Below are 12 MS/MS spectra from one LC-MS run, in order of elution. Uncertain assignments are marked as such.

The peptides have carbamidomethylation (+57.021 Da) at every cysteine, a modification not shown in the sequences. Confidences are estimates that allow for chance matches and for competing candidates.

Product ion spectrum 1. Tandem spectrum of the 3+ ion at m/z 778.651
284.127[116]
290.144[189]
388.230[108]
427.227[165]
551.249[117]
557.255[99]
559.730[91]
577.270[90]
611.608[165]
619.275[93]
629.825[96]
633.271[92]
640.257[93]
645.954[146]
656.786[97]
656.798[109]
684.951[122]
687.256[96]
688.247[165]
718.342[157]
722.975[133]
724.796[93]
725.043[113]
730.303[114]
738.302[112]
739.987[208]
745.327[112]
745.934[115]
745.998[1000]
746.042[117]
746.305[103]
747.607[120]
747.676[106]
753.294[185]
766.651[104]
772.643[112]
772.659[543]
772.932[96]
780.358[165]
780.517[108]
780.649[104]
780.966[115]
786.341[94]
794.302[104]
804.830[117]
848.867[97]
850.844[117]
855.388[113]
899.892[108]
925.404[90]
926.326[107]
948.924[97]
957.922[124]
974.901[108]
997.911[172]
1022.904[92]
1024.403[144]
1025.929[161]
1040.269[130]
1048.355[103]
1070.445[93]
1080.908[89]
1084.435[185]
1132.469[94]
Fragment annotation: parent-H3PO4+++ at 745.998, parent-H2O+++ at 772.659, y2 at 290.144, y18++ at 1025.929, b3 at 284.127, b9 at 855.388, y11++ at 656.798, y16-H3PO4++ at 899.892, y6-NH3 at 746.305, b7 at 640.257, b19++ at 1022.904
Proposed peptide: PADGPSDSKS[Phospho]PDHSLTEQDDR (doubtful)

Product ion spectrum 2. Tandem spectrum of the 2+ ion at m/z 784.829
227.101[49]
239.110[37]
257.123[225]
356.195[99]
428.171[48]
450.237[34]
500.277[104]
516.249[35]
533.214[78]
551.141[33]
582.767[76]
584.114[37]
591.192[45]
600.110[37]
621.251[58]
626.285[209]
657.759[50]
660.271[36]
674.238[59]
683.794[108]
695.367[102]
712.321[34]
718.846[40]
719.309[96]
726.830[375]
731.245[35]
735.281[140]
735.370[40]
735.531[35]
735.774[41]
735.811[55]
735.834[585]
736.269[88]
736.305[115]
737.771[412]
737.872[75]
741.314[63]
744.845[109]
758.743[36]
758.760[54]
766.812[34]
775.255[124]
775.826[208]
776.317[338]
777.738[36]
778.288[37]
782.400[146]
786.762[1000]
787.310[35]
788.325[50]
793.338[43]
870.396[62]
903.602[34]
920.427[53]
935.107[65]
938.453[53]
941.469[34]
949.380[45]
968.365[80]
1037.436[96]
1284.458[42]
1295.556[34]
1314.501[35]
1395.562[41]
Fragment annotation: parent-H3PO4++ at 735.834, parent-NH3++ at 776.317, y2 at 257.123, y11++ at 626.285, parent-H2O++ at 775.826, y7 at 782.400, y12++ at 683.794, y6 at 695.367, y3 at 356.195, b5 at 533.214, y10++ at 582.767, y13++ at 741.314, y9-H3PO4 at 938.453, y8 at 949.380, b13-H2O at 1395.562, y2-H2O at 239.110
Proposed peptide: SDDSKSS[Phospho]SPELVTH (tentative); SDDSKS[Phospho]SSPELVTH (tentative)
These differ only in where the modification sits.
Taxon: Homo sapiens

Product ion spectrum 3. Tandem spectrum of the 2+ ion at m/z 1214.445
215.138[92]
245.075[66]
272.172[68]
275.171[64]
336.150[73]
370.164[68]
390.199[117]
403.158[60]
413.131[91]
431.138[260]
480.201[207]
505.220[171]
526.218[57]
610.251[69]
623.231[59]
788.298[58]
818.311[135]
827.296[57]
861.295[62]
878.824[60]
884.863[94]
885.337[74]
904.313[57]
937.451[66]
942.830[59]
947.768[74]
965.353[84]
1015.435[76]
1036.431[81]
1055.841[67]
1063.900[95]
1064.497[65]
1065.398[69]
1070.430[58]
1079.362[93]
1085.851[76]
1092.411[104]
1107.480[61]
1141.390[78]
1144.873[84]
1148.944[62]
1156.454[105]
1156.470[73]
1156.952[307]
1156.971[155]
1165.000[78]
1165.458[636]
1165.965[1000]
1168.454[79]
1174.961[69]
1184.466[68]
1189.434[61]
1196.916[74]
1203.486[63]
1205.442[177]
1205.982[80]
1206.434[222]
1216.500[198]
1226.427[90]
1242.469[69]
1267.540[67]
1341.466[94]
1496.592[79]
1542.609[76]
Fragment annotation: parent-H3PO4++ 13C at 1165.965, parent-H3PO4++ at 1165.458, b4 at 431.138, parent-H2O++ at 1205.442, y4 at 505.220, y7-H2O at 818.311, y3 at 390.199, y17++ at 1063.900, y8 at 1079.362, b4-H2O at 413.131, y9 at 1226.427, b19++ at 1141.390, b11-H2O at 1184.466, y2 at 275.171, y15++ at 942.830, b7 at 788.298, b10-H2O at 1070.430, b5-H2O at 526.218
Proposed peptide: EGDELEDN[Deamidated]GKNFY[Phospho]ESDDDQK (tentative); EGDELEDNGKN[Deamidated]FY[Phospho]ESDDDQK (doubtful)
Taxon: Homo sapiens

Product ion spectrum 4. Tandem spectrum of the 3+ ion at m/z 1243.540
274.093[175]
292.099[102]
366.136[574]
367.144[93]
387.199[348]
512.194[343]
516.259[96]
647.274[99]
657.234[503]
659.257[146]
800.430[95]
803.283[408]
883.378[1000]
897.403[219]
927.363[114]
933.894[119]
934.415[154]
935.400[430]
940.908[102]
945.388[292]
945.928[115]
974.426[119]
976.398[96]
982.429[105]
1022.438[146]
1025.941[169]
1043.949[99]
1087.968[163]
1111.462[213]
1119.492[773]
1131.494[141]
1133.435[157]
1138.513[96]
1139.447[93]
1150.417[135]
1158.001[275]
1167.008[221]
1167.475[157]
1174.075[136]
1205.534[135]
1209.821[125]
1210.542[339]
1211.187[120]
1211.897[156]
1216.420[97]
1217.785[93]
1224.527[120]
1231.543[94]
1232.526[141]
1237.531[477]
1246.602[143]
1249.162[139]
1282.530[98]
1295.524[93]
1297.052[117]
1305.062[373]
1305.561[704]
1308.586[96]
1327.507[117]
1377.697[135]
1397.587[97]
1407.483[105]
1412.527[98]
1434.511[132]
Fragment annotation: y16++ at 883.378, y9 at 1119.492, b27++ 13C at 1305.561, parent-NH3+++ at 1237.531, y7 at 935.400, b27++ at 1305.062, y3 at 387.199, parent-H3PO4+++ at 1210.542, b24-NH3++ at 1158.001, y19++ at 1025.941, y8 at 1022.438, y17++ at 933.894, y10 at 1282.530
Proposed peptide: T[Phospho]AVTATNVSAHGSQANSPSTPNSAGGYPSPCYQPDR picked at isotope +1 (doubtful); T[Phospho]AVTATNVSAHGSQAN[Deamidated]SPSTPNSAGGYPSPCYQPDR (doubtful); TAVTATNVSAHGSQANS[Phospho]PSTPNSAGGYPSPCYQPDR picked at isotope +1 (doubtful); TAVT[Phospho]ATNVSAHGSQANSPSTPNSAGGYPSPCYQPDR picked at isotope +1 (doubtful)

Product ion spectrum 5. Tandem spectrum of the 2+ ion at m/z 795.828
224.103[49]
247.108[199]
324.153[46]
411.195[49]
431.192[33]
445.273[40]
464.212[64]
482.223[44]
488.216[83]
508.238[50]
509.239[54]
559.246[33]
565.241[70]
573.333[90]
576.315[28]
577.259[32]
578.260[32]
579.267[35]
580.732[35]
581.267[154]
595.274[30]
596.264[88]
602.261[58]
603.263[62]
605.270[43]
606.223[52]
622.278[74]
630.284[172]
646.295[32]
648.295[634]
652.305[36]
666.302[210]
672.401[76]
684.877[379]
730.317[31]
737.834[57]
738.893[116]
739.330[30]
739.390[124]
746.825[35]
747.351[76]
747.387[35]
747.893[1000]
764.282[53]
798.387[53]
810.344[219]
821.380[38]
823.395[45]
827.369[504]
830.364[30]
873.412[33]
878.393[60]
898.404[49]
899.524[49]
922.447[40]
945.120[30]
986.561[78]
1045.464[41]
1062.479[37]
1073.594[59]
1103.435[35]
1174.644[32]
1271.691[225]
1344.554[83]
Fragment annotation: y8 at 827.369, y8-NH3 at 810.344, b7-H3PO4 at 666.302, y2 at 247.108, int PQNGPS at 581.267, y5 at 488.216, b13 at 1344.554, y6 at 602.261, b7 at 764.282, b5 at 606.223, b5-H3PO4 at 508.238, y9 at 898.404, int APQN at 411.195, int PPE at 324.153, int PPESA at 482.223, b11-H3PO4 at 1062.479, b10 at 1103.435, y4 at 431.192, y7 at 730.317, b6-H3PO4 at 595.274
Proposed peptide: TT[Phospho]PPESAPQNGPSPM (leaning); T[Phospho]TPPESAPQNGPSPM (doubtful); TTPPES[Phospho]APQNGPSPM (doubtful)
These differ only in where the modification sits.
Taxon: Homo sapiens

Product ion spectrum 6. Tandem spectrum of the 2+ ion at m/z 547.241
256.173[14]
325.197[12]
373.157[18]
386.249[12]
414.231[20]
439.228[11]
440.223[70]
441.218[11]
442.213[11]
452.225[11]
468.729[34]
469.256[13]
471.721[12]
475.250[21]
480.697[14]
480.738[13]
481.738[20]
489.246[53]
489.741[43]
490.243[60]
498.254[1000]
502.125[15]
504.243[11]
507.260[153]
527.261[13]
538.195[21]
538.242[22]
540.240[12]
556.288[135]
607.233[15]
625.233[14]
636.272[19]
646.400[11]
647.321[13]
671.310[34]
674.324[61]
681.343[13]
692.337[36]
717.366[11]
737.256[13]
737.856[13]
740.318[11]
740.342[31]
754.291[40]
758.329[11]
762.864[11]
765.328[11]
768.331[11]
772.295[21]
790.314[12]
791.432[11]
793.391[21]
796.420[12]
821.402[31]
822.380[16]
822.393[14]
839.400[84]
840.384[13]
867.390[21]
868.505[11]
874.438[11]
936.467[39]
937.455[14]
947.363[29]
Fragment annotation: parent-H3PO4++ at 498.254, y4 at 556.288, y7-H3PO4 at 839.400, b4-H3PO4 at 440.223, b6-H3PO4 at 674.324, b6-H2O at 754.291, y5 at 671.310, y6-H3PO4 at 740.342, b7-H3PO4 at 821.402, parent-H2O++ at 538.242, b4 at 538.195, b6 at 772.295, b5-H2O at 607.233, b2 at 256.173, b5 at 625.233, b5-H3PO4 at 527.261, y3 at 469.256, b3-H3PO4 at 325.197, y3-NH3 at 452.225
Proposed peptide: RVS[Phospho]DSFFR (confident)
Mods: phosphorylation on S3
Theoretical neutral mass: 1092.4754 Da
Taxon: Homo sapiens

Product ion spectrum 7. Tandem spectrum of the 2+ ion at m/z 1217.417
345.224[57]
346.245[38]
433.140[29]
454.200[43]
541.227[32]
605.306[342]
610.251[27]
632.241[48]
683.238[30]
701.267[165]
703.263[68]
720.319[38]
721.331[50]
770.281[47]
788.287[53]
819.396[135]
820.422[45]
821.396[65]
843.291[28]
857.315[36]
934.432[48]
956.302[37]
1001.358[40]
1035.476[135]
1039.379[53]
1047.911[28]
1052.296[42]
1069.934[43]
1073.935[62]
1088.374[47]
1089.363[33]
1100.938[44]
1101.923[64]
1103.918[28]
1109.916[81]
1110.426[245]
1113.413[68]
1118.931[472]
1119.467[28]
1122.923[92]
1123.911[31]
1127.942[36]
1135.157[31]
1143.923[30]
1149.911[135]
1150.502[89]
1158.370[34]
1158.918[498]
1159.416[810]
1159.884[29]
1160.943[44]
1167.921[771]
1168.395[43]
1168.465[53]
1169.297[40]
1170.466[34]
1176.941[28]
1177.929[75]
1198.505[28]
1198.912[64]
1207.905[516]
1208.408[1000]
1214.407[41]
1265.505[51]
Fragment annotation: parent-NH3++ at 1208.408, parent-H3PO4++ at 1167.921, parent-H2O++ at 1207.905, y5 at 605.306, b6-H3PO4 at 701.267, y7 at 819.396, y9 at 1035.476, y10 at 1150.502, y3 at 345.224, y8 at 934.432, b5 at 632.241, b4-H2O at 454.200, int DMEG at 433.140
Proposed peptide: EEGRCS[Phospho]SS[Phospho]DDDTDVDMEGLR picked at isotope +1 (tentative); EEGRCSS[Phospho]S[Phospho]DDDTDVDMEGLR picked at isotope +1 (doubtful); EEGRCS[Phospho]S[Phospho]SDDDTDVDMEGLR picked at isotope +1 (doubtful)
These differ only in where the modification sits.
Taxon: Homo sapiens

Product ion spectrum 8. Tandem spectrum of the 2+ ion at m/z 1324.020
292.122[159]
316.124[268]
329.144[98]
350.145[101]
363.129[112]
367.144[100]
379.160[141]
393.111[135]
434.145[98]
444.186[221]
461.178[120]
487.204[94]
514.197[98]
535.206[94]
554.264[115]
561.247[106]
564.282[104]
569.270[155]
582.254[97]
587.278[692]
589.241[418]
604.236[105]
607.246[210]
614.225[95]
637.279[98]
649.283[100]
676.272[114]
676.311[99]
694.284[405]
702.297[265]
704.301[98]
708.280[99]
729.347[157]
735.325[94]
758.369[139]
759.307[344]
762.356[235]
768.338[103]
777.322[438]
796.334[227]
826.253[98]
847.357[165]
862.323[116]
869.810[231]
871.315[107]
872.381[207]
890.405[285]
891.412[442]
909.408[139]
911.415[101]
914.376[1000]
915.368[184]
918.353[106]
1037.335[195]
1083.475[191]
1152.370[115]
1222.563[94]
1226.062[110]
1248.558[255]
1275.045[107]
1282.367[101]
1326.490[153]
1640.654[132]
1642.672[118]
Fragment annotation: y8 at 914.376, y5 at 587.278, b7-H2O 13C at 891.412, b6-H2O at 777.322, b4-H2O at 589.241, b5 at 694.284, b7-H2O at 890.405, b2 at 316.124, y6 at 702.297, y12-H3PO4 at 1248.558, y15++ at 869.810, b4 at 607.246, y5-H2O at 569.270, int YQS at 379.160, int PQS[Phospho] at 393.111, y15-H3PO4 at 1640.654, b3-H2O at 461.178, b5-H2O at 676.272, int WY at 350.145, y13-H3PO4++ at 708.280
Proposed peptide: EWYQSTIPQS[Phospho]PS[Phospho]PAPDDPEEGR picked at isotope +1 (fairly confident)
Mods: phosphorylation on S10 and phosphorylation on S12
Theoretical neutral mass: 2645.0360 Da
Taxon: Homo sapiens

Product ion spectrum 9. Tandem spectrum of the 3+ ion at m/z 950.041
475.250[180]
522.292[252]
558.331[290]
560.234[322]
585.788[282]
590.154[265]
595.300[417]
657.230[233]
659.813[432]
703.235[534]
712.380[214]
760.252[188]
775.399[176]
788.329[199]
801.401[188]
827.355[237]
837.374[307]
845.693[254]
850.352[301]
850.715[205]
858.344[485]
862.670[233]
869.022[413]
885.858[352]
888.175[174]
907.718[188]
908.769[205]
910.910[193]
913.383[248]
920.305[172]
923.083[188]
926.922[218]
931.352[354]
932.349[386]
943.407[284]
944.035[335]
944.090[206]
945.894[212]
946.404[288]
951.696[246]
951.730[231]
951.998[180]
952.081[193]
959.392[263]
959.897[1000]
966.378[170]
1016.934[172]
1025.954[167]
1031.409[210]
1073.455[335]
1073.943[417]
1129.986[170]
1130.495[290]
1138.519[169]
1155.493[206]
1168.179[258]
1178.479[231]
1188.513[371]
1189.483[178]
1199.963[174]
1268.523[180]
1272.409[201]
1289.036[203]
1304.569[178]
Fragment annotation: b6 at 703.235, b8 13C at 932.349, b8 at 931.352, y15++ at 885.858, parent-H2O+++ at 944.035, y18++ at 1073.455, y5 at 558.331, y19++ 13C at 1130.495, y10-H2O++ at 585.788, b5 at 590.154, y16++ at 959.392, y20-H2O++ at 1178.479, y19++ at 1129.986, y20-H3PO4++ at 1138.519
Proposed peptide: DEDDDIDLFGS[Phospho]DNEEEDKEAAQLR (leaning)

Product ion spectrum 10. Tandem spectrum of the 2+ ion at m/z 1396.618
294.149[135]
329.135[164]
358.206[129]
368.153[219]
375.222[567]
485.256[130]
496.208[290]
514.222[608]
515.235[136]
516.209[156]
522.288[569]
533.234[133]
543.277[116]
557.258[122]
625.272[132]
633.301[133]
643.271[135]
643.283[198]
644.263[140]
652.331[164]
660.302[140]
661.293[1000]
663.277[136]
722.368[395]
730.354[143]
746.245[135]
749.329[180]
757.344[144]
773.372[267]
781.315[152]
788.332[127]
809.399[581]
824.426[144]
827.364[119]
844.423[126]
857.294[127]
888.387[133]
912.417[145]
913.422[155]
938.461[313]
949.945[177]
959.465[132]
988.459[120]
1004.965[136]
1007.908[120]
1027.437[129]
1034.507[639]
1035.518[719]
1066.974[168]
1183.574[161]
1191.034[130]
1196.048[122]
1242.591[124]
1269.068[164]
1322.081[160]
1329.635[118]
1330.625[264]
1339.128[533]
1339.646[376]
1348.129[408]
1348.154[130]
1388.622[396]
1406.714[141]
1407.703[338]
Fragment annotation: b5 at 661.293, y10 13C at 1035.518, y10 at 1034.507, b4 at 514.222, y7 at 809.399, y4 at 522.288, y3 at 375.222, y6 at 722.368, b4-H2O at 496.208, b3-H2O at 368.153, b5-H2O at 643.283, b13-H3PO4++ at 757.344, b5-NH3 at 644.263, b18-NH3++ at 1027.437
Proposed peptide: Q[Deamidated]QQQFS[Phospho]SLDDKPQFPGASAEFIDK (tentative); QQ[Deamidated]QQFS[Phospho]SLDDKPQFPGASAEFIDK (doubtful); QQQ[Deamidated]QFS[Phospho]SLDDKPQFPGASAEFIDK (doubtful); QQQQ[Deamidated]FS[Phospho]SLDDKPQFPGASAEFIDK (doubtful)
Taxon: Homo sapiens

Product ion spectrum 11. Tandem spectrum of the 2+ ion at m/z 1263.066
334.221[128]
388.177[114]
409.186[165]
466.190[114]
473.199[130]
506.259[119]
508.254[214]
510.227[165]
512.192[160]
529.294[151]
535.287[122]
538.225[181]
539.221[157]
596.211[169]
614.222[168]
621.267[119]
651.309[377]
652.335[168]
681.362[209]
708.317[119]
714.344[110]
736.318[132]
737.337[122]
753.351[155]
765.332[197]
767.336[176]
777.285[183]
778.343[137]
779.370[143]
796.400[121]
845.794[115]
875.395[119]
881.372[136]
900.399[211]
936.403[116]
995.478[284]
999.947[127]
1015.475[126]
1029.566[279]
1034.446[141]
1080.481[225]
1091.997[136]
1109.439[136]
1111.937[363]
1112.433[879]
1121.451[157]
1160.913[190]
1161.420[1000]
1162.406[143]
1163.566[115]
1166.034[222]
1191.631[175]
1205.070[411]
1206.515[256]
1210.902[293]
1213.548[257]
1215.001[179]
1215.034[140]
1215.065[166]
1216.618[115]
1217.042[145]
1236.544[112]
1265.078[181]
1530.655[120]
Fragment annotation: b6 at 651.309, y8 at 995.478, y21++ at 1206.515, y5 at 681.362, b5 at 538.225, y10 at 1191.631, a5 at 510.227, y6-NH3 at 779.370, y6 at 796.400, b14 at 1530.655, b12-H3PO4 at 1236.544
Proposed peptide: LDDGHLNN[Deamidated]S[Phospho]LSSPVQADVYFPR (doubtful); LDDGHLN[Deamidated]NS[Phospho]LSSPVQADVYFPR (doubtful); LDDGHLNNSLSS[Phospho]PVQADVYFPR picked at isotope +1 (doubtful)

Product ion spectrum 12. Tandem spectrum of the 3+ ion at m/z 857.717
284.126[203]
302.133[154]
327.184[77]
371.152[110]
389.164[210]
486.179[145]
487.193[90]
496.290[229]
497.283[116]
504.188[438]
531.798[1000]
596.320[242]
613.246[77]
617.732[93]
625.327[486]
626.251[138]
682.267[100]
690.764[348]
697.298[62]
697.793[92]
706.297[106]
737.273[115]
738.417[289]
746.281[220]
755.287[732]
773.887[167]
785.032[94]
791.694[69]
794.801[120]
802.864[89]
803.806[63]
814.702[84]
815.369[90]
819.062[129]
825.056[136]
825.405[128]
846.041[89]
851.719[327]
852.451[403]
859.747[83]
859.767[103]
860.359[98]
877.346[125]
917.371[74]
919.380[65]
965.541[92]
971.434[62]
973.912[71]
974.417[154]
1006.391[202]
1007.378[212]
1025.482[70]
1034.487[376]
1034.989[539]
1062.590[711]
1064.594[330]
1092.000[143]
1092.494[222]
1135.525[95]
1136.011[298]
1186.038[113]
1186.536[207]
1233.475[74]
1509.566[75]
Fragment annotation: y10++ at 531.798, b13++ at 755.287, y10 at 1062.590, y18++ 13C at 1034.989, y6 at 625.327, b5 at 504.188, y8 at 852.451, y18++ at 1034.487, b12++ at 690.764, parent-H2O+++ at 851.719, y7 at 738.417, y11++ at 596.320, y5 at 496.290, y19++ 13C at 1092.494, b13-H2O++ at 746.281, b9-H2O at 1007.378, b4 at 389.164, y21++ 13C at 1186.536, b3-H2O at 284.126, y14++ at 773.887, b3 at 302.133, b17++ 13C at 974.417, b5-H2O at 486.179, y19++ at 1092.000, b11++ at 626.251, parent-H3PO4+++ at 825.056, b14-H2O++ at 794.801, y21++ at 1186.038, b4-H2O at 371.152, b13-H3PO4++ at 706.297, b15++ at 860.359, y20++ at 1135.525, b11-NH3++ at 617.732, y9 at 965.541, y22+++ at 814.702, b13 at 1509.566, b16++ at 917.371, b11-H2O at 1233.475, b17++ at 973.912, y18-H2O++ at 1025.482, b14++ at 803.806
Proposed peptide: EATSDPSRT[Phospho]PEEEPLNLEGLVAH (leaning); EATSDPS[Phospho]RTPEEEPLNLEGLVAH (doubtful)
These differ only in where the modification sits.
Taxon: Homo sapiens

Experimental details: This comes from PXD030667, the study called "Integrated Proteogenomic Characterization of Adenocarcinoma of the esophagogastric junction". Organism(s): Homo sapiens. Tissue ground in liquid nitrogen, Triton X-100 lysis, TCA precipitation, trypsin digestion; IMAC phosphopeptide enrichment for phosphoproteome; nanoElute nanoLC on 25 cm C18 column, timsTOF Pro in PASEF mode. The digest was prepared with trypsin.